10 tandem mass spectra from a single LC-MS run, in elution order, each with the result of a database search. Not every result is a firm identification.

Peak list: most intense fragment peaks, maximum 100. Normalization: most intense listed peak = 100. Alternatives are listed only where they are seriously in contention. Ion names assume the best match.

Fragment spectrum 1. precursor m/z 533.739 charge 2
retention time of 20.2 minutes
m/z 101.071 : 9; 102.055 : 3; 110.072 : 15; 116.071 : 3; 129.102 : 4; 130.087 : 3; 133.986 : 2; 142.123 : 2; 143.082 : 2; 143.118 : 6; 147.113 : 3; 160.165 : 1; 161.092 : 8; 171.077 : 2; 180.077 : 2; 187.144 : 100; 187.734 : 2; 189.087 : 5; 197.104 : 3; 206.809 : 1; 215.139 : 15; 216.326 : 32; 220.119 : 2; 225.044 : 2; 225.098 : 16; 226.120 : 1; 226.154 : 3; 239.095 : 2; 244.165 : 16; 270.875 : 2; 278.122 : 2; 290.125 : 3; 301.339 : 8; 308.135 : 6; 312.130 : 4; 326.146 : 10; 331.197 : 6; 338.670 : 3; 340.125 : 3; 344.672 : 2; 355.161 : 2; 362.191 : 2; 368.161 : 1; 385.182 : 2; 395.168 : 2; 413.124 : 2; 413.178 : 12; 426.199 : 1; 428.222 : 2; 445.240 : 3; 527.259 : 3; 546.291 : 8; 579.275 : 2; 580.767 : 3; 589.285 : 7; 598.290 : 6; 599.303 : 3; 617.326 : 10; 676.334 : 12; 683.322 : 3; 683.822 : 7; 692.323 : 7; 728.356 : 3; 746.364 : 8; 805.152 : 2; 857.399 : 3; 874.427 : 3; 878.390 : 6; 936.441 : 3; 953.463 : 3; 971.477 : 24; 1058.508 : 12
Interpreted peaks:
ion	m/z
y1	147.113
y5	579.275
y6	676.334
y6(2+)	338.670
y8	878.390
b2	189.087
y1-H2O	129.102
y1-NH3	130.087
b2-H2O	171.077
a2	161.092
imm E	102.055
Sequence: TSSDPTCVEK
Posterior probability: 90%
Matched intensity: 10%; Protein match: Exportin-1 (Xpo1, Q6P5F9); Precursor neutral mass: 1065.463 Da; Order not fixed by the main ion series: T1-S2, S3-D4, T6-E9

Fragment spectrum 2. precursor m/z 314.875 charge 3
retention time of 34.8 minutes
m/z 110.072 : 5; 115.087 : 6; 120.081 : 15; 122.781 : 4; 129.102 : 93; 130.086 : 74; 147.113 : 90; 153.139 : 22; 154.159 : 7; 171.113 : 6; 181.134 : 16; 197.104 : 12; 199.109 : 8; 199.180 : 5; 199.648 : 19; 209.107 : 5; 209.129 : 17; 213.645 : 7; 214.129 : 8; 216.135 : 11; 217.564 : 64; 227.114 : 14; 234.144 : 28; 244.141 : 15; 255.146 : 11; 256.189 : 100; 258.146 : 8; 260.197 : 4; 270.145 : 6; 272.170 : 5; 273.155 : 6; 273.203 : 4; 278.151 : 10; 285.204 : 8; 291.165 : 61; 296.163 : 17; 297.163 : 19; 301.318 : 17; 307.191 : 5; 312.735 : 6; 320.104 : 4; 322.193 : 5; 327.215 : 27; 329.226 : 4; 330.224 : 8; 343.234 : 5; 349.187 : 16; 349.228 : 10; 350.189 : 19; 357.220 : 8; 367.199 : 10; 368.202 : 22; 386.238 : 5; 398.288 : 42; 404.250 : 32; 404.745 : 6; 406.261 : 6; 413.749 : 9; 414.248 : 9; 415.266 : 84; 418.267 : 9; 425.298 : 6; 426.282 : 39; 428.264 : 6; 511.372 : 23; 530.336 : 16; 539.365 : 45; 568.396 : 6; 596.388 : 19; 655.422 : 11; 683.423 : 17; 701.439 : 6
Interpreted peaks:
ion	m/z
y1	147.113
y2	234.144
y3	291.165
y4	404.250
y8(2+)	415.266
b2	171.113
b3	327.215
b4	426.282
b4(2+)	213.645
b5	539.365
y1-H2O	129.102
y1-NH3	130.086
y2-H2O	216.135
y3-H2O	273.155
y4-H2O	386.238
y8-H2O(2+)	406.261
a4	398.288
a5	511.372
internal LGS	258.146
Sequence: LGRVILGSK
Posterior probability: 99%
Matched intensity: 50%; Precursor neutral mass: 941.603 Da; Order not fixed by the main ion series: none

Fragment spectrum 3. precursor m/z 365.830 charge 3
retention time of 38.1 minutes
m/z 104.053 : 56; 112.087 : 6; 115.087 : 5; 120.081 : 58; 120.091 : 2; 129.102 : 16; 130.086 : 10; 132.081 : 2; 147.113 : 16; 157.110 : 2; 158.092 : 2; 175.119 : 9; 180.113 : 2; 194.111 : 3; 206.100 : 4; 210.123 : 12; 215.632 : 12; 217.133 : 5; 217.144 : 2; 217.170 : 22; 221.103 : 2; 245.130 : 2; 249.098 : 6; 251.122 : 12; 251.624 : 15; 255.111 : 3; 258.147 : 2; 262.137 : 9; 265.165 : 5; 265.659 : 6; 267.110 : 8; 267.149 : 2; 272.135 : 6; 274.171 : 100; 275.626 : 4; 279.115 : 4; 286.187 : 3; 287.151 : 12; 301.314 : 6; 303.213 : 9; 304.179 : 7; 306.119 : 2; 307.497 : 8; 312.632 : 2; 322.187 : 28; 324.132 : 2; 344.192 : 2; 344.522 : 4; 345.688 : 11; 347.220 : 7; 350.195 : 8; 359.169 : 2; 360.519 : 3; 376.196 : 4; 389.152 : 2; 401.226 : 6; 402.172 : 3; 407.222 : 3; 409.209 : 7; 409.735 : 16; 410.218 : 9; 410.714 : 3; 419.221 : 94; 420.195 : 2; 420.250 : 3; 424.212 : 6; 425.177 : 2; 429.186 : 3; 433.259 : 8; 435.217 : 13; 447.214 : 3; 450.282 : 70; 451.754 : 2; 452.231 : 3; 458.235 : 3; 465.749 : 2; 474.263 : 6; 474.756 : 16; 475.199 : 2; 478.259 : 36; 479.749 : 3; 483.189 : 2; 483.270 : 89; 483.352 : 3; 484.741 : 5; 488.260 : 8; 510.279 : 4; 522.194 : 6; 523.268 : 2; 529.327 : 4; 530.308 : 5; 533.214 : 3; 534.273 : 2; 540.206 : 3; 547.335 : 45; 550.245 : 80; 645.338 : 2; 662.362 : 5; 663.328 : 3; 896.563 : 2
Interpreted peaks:
ion	m/z
y1	147.113
y2	262.137
y3	409.209
b2	267.110
b3	324.132
b4	425.177
b5	540.206
y1-H2O	129.102
y1-NH3	130.086
y8-NH3(2+)	475.199
b2-H2O	249.098
b3-H2O	306.119
b5-H2O	522.194
imm F	120.081
Sequence: EHGTDFFDK
Posterior probability: 90%
Matched intensity: 13%; Protein match: BRISC complex subunit Abraxas 2 (Abraxas2, Q3TCJ1); Precursor neutral mass: 1094.468 Da; Order not fixed by the main ion series: E1-H2

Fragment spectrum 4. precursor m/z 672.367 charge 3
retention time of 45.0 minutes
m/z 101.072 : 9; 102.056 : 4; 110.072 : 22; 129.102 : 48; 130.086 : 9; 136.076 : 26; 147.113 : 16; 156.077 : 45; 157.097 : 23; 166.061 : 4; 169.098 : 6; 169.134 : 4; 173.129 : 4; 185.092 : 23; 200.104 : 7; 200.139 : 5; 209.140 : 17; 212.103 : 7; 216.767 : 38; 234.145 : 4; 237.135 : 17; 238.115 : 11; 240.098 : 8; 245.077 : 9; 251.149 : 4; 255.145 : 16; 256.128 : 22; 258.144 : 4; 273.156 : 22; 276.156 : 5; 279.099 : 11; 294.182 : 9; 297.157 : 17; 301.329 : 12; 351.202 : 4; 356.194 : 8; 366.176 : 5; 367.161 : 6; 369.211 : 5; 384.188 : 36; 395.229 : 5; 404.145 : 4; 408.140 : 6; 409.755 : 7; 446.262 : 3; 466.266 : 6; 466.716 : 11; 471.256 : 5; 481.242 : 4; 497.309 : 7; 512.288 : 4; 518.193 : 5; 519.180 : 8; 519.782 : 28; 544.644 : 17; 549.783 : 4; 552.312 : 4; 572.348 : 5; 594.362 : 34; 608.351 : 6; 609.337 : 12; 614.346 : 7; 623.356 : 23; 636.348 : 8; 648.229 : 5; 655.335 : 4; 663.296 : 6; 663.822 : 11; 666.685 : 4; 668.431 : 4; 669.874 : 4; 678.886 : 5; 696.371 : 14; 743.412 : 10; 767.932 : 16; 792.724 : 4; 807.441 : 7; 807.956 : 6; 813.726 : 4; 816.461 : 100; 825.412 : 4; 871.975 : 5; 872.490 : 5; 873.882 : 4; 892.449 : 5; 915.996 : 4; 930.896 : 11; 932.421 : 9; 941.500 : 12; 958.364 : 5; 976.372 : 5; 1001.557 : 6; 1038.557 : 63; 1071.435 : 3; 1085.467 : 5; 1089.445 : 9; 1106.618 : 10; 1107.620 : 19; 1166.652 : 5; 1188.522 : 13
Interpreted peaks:
ion	m/z
y1	147.113
y2	276.156
y4	446.262
y9	941.500
y9(2+)	471.256
y10	1038.557
y10(2+)	519.782
y11	1166.652
y13(2+)	669.874
y15(2+)	767.932
y16(2+)	816.461
b2	185.092
b3	256.128
b4	384.188
b5	481.242
y1-H2O	129.102
y1-NH3	130.086
y2-H2O	258.144
y17-NH3(2+)	871.975
b3-H2O	238.115
b4-H2O	366.176
b4-NH3	367.161
a2	157.097
a4	356.194
prec-NH3(3+)	666.685
internal PPV	294.182
internal PAQ	297.157
internal PVTA	369.211
internal PPVT	395.229
internal PPVTA	466.266
internal PVTAK	497.309
internal PPVTAK	594.362
imm Q	101.072
imm E	102.056
Sequence: SPAQPPVTAKPPAQQAGLEK
Posterior probability: 99%
Matched intensity: 48%; Protein match: Protein piccolo (Pclo, Q9QYX7); Precursor neutral mass: 2014.079 Da; Order not fixed by the main ion series: S1-P2, P6-V7, T8-A9, P12-A16, G17-L18

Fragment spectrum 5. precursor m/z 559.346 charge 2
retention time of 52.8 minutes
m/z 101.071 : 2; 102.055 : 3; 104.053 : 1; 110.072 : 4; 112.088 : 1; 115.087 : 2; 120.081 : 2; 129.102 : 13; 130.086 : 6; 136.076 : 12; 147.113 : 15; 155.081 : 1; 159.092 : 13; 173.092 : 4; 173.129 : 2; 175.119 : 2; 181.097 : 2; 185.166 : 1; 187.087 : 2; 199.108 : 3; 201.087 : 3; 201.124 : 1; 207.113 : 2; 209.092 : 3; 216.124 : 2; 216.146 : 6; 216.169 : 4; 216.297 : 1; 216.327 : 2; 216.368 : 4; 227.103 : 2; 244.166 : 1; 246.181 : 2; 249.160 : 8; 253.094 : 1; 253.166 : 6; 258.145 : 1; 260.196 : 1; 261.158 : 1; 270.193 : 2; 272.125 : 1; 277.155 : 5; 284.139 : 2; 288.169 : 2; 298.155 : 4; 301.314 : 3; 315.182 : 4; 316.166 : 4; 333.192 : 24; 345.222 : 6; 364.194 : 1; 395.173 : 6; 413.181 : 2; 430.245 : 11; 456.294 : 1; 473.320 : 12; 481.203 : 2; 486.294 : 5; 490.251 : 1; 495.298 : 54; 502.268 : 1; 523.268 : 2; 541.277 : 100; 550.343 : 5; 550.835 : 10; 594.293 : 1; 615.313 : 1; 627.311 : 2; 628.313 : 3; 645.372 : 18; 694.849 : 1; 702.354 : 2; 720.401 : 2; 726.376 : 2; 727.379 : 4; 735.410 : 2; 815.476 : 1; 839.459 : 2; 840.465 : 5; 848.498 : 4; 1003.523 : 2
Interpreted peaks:
ion	m/z
y1	147.113
y4	473.320
y6	735.410
y7	848.498
b2	270.193
b5	645.372
b7	815.476
b8(2+)	486.294
y1-H2O	129.102
y1-NH3	130.086
y4-NH3	456.294
b2-NH3	253.166
prec-H2O(2+)	550.343
prec-NH3(2+)	550.835
imm R-NH3	112.088
imm F	120.081
Sequence: IRIFDLGRK
Posterior probability: 99%
Matched intensity: 22%; Precursor neutral mass: 1116.677 Da; Order not fixed by the main ion series: I1-R2, F4-D5, L6-G7

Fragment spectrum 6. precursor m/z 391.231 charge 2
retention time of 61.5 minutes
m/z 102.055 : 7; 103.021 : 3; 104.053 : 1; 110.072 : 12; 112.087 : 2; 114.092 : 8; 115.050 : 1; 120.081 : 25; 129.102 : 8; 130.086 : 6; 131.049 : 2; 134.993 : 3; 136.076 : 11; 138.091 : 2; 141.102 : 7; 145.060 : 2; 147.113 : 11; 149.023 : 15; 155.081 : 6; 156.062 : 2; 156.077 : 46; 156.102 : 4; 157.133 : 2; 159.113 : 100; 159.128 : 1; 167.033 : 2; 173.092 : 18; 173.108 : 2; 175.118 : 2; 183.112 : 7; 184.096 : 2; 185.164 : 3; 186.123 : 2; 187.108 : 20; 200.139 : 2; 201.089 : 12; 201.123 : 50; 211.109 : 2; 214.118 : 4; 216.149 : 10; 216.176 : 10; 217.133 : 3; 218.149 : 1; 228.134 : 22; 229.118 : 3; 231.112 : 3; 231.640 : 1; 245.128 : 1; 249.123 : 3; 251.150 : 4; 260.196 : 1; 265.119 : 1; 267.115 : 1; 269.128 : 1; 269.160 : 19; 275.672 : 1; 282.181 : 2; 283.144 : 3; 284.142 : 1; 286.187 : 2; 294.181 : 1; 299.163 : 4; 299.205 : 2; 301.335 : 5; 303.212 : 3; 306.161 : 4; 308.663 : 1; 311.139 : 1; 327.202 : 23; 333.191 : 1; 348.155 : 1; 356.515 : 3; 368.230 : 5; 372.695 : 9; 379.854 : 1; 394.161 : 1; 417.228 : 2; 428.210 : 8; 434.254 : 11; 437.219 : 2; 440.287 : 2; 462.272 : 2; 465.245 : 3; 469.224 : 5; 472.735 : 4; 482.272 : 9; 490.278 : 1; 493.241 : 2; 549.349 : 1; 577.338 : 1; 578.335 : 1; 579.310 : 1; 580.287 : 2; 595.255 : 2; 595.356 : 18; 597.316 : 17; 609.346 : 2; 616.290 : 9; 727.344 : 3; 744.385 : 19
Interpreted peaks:
ion	m/z
y1	147.113
y4	482.272
b2	201.123
y1-H2O	129.102
y1-NH3	130.086
y4-NH3	465.245
b2-H2O	183.112
b3-H2O	282.181
imm H	110.072
Sequence: TVVTHPK
Posterior probability: 80%
Precursor neutral mass: 780.447 Da

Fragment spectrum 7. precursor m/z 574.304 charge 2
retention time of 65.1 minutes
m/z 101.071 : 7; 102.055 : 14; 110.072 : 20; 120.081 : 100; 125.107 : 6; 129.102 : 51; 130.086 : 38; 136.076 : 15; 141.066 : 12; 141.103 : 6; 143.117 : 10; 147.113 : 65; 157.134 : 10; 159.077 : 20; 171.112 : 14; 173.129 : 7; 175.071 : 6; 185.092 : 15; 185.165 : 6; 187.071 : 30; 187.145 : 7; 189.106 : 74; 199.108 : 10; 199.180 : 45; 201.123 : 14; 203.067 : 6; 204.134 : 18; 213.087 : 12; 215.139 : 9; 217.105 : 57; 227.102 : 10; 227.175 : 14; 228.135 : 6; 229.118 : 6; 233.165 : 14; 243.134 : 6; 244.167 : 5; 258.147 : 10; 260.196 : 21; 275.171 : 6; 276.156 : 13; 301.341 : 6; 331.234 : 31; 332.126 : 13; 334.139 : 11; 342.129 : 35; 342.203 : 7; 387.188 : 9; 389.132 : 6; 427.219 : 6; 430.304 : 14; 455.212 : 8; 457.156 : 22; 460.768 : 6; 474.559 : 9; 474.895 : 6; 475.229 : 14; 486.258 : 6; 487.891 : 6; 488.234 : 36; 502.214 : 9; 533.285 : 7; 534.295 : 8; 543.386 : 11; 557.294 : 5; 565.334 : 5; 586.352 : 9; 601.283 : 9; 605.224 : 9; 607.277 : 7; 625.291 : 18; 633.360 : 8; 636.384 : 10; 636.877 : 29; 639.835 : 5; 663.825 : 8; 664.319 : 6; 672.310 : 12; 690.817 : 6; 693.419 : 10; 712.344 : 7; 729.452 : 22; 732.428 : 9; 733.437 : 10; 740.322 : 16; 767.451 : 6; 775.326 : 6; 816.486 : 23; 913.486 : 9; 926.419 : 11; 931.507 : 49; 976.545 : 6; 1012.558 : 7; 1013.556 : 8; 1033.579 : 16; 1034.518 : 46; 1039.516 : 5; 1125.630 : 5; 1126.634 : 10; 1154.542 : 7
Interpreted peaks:
ion	m/z
y1	147.113
y2	260.196
y3	331.234
y4	430.304
y5	543.386
y7	729.452
y8	816.486
y9	931.507
y10	1034.518
b2	217.105
b3	332.126
b6	605.224
y1-H2O	129.102
y1-NH3	130.086
y9-H2O	913.486
a2	189.106
internal SGEL	387.188
internal DSGE	389.132
imm E	102.055
Sequence: LCDSGELVAIK
Posterior probability: 99%
Matched intensity: 37%; Protein match: Glycogen synthase kinase-3 beta (Gsk3b, Q9WV60); Precursor neutral mass: 1146.593 Da; Order not fixed by the main ion series: G5-E6
Further peaks fit a co-eluting peptide: LLDPEDISVDHPDEK (3+), giving b2 227.175, y2 276.156, b3 342.203, y4 488.234, y5 625.291, y6 740.322, y8 926.419

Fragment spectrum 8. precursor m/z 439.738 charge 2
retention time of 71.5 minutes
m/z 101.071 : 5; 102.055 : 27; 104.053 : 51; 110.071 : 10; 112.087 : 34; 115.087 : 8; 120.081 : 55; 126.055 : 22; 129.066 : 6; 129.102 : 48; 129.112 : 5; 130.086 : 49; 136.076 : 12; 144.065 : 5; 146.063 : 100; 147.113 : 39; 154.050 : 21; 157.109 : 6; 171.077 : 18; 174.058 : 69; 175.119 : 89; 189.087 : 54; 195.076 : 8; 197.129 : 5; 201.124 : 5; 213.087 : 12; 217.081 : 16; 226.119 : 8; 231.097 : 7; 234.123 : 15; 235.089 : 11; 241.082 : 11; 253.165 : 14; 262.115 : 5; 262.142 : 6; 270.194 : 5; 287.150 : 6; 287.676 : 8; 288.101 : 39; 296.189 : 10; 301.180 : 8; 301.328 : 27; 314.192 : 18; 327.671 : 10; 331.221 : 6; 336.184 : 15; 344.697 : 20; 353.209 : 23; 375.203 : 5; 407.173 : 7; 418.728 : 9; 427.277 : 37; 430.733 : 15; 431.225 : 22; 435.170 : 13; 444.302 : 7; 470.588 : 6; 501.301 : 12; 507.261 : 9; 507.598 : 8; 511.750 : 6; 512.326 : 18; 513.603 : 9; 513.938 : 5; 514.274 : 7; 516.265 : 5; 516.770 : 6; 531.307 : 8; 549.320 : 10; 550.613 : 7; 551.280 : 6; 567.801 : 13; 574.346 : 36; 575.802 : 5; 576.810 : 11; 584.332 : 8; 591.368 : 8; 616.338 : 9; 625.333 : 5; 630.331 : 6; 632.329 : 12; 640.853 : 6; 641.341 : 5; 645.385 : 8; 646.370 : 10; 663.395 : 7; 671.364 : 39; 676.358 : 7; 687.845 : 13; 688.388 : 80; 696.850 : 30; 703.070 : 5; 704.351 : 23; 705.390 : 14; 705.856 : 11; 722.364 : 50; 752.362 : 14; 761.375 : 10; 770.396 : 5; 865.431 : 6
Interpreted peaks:
ion	m/z
y1	175.119
y3	444.302
y5	646.370
b4	435.170
b6	704.351
y1-H2O	157.109
y3-NH3	427.277
a4	407.173
a6	676.358
prec-H2O(2+)	430.733
prec-NH3(2+)	431.225
imm M	104.053
imm R-NH3	112.087
imm R	129.112
Sequence: TMCVRLR
Posterior probability: 55%
Precursor neutral mass: 877.461 Da

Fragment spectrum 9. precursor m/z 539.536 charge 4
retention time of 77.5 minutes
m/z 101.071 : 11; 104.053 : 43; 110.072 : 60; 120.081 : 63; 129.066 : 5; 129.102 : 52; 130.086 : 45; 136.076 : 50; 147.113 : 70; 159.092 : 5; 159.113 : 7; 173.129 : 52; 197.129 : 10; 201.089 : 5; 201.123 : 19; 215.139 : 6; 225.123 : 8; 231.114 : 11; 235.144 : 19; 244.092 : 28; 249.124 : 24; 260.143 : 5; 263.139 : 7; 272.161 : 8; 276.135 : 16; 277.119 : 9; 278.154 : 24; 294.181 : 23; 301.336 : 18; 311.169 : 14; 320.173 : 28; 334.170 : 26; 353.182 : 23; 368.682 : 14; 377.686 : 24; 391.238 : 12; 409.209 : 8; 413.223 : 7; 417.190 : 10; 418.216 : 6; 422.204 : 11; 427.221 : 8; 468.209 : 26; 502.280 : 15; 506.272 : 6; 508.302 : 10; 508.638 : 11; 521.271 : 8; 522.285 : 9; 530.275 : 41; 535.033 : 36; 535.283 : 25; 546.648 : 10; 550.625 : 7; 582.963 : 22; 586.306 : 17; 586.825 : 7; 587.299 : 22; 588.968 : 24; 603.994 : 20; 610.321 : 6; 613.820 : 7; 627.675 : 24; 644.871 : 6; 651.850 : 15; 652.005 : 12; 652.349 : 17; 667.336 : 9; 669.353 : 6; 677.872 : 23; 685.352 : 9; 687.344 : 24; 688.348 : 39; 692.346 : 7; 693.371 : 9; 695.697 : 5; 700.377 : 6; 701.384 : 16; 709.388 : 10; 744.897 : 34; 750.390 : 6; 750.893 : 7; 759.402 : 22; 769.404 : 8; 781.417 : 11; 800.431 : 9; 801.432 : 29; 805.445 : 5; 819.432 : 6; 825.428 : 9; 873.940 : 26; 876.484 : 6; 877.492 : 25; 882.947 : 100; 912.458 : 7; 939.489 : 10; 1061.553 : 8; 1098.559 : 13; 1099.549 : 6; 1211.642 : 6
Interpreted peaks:
ion	m/z
y1	147.113
y2	278.154
y3	391.238
y11(2+)	651.850
y12(2+)	701.384
y13(2+)	744.897
b3	417.190
b4	530.275
b5	667.336
b5(2+)	334.170
b6(2+)	377.686
b7(2+)	427.221
b14(2+)	825.428
b14(3+)	550.625
b15(2+)	882.947
b15(3+)	588.968
b16(2+)	939.489
y1-H2O	129.102
y1-NH3	130.086
y2-H2O	260.143
b6-H2O(2+)	368.682
b7-H2O(2+)	418.216
b13-NH3(2+)	759.402
b15-H2O(2+)	873.940
a4	502.280
prec-H2O(4+)	535.033
prec-NH3(4+)	535.283
internal VM	231.114
imm M	104.053
imm H	110.072
y11(2+)+i	652.349
Sequence: ERMIHSVMPRIIADDLMK
Posterior probability: 99%
Matched intensity: 45%; Protein match: Adenylate cyclase type 9 (Adcy9, P51830); Precursor neutral mass: 2154.115 Da; Order not fixed by the main ion series: E1-M3, M8-D14

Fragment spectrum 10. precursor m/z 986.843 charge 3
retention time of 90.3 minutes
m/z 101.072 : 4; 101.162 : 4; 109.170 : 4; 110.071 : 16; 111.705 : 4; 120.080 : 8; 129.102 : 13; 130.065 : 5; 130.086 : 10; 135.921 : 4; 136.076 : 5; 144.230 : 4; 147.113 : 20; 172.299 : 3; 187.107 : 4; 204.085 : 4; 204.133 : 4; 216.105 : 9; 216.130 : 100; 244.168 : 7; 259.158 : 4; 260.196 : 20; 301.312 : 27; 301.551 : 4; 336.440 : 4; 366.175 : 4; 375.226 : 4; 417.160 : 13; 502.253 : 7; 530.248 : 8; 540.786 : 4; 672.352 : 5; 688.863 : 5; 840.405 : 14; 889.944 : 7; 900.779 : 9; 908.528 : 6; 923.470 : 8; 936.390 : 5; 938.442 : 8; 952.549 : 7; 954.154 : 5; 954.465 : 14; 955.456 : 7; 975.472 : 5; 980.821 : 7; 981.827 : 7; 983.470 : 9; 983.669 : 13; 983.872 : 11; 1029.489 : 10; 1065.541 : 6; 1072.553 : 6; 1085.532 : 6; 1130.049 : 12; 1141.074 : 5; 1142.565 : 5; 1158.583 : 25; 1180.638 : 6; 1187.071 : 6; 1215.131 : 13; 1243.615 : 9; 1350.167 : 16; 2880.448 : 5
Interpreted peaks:
ion	m/z
y1	147.113
y2	260.196
y3	375.226
y8	952.549
y10	1180.638
y22(2+)	1158.583
y23(2+)	1215.131
b2	187.107
b4	417.160
b5	530.248
b17(2+)	840.405
b18(2+)	889.944
b19(2+)	954.465
b22(2+)	1130.049
b26(2+)	1350.167
y1-H2O	129.102
y1-NH3	130.086
a5	502.253
prec-H2O(3+)	980.821
internal HVE	366.175
imm H	110.071
Sequence: VSDDILGSSDRPGSGVHVEVHDLLVDIK
Posterior probability: 90%
Matched intensity: 39%; Protein match: Neurobeachin (Nbea, Q9EPN1); Precursor neutral mass: 2957.507 Da; Order not fixed by the main ion series: V1-S2, G7-H17, H21-D22, L23-V25

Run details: The biological source of the sample is Mus musculus. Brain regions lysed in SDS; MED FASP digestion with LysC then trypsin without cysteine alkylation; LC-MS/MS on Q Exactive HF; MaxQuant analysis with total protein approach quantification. Sample conditions: strain: C57BL/10J; extract: SDS lysate, MED FASP LysC and trypsin digest. The digestion used trypsin. Instrument: Q Exactive HF (fragmentation by HCD).